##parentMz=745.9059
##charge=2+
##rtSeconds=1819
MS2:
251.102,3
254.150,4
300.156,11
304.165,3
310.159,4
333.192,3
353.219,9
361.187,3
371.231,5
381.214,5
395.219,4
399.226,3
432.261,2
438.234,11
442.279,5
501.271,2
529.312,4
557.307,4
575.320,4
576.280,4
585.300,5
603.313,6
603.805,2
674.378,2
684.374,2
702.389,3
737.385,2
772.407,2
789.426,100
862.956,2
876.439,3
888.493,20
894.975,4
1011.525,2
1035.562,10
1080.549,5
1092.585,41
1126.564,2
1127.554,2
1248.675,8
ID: ELGVGFVPYSPLGR
Conf.: near certain
Elemental formula: C70H107N17O19
Calculated mass: 1489.7929 Da
Bonds covered: 8 of 13
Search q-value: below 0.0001
Neutral mass: 1489.797 Da
Residues the ladder does not order: E1-L2, P8-Y9, P11-R14
Peak identities: y7 (789.426); y10 (1092.585); y8 (888.493); b3 (300.156); b5-18 (438.234); y9 (1035.562); y12 (1248.675); b6 (603.313); a4 (371.231); b4-18 (381.214); y4 (442.279); b6-18 (585.300); y7^2 (395.219); y5 (529.312); a6 (575.320); b4 (399.226); b7 (702.389); VGF internal (304.165); YS internal (251.102); GVGF internal (361.187); b7-18 (684.374); y7-17 (772.407); p-17^2 (737.385)

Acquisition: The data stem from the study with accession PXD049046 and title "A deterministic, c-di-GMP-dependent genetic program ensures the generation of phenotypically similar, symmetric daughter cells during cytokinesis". Organism: Myxococcus xanthus. Sample details: material: cells; treatment: biotin 100 µM and cephalexin 35 µg/ml; time: 4 h; medium: 1% CTT liquid medium; extract: streptavidin enrichment of biotinylated proteins, on-bead tryptic digest. Digested with trypsin. The measurements used Orbitrap Exploris 480 as the mass spectrometer and HCD for fragmentation.